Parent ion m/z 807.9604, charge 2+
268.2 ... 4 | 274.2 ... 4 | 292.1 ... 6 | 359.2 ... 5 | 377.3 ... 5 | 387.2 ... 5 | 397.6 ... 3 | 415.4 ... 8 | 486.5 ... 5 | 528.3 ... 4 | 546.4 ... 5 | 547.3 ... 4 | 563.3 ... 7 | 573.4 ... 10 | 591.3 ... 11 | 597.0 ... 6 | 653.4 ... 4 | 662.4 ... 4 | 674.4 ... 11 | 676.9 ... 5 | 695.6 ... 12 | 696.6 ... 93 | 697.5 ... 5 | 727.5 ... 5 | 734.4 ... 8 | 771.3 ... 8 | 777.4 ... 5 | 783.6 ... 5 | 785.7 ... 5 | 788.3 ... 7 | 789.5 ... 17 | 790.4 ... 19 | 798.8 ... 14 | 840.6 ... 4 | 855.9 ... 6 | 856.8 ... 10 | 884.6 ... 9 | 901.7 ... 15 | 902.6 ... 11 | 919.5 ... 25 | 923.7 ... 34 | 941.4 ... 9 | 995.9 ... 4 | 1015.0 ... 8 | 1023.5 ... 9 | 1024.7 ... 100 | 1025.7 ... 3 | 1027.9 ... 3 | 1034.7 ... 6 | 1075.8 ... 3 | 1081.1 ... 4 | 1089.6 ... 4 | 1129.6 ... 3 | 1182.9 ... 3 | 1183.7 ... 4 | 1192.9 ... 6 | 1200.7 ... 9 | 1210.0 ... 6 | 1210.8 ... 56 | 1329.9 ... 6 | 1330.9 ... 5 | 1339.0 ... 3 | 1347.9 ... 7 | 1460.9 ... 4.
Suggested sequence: FGSLWTNIPLAFLK[Label:13C(6)15N(2)]
Confidence in the match: near certain, 99%
PTMs: a heavy SILAC label on K14
Molecular formula: C74[13C]6H119N15[15N]2O18
Mass error: +0.1 ppm
Intensity explained: 69%
Bond coverage: 10 of 13
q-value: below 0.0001
Species: Staphylococcus aureus
Marked peaks:
ion	m/z
y2	268.2
b3-H2O	274.2
b3	292.1
a4	377.3
b4-H2O	387.2
y3	415.4
y4	486.5
a5	563.3
b5-H2O	573.4
b5	591.3
b6-H2O	674.4
y6	696.6
y6+i	697.5
y13(2+)	734.4
b7-NH3	789.5
prec-H2O(2+)	798.8
b8-H2O	901.7
b8	919.5
y8	923.7
y9	1024.7
y9+i	1025.7
b10	1129.6
b11-NH3	1183.7
y10-H2O	1192.9
b11	1200.7
y10	1210.8
b12-H2O	1329.9
b12	1347.9
b13	1460.9

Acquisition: The sample analysed here came from Staphylococcus aureus subsp. aureus str. Newman. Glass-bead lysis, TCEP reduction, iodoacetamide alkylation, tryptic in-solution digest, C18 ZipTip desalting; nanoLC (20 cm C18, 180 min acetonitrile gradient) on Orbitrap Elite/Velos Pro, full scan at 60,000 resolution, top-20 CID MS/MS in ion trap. Recorded for this sample: strain: Newman; material: cells; medium: chemically defined medium without methionine; treatment: methionine addition after methionine deprivation; dose: 10 mM methionine. Digestion enzyme: trypsin. Fragment m/z values are accurate only to about 0.5.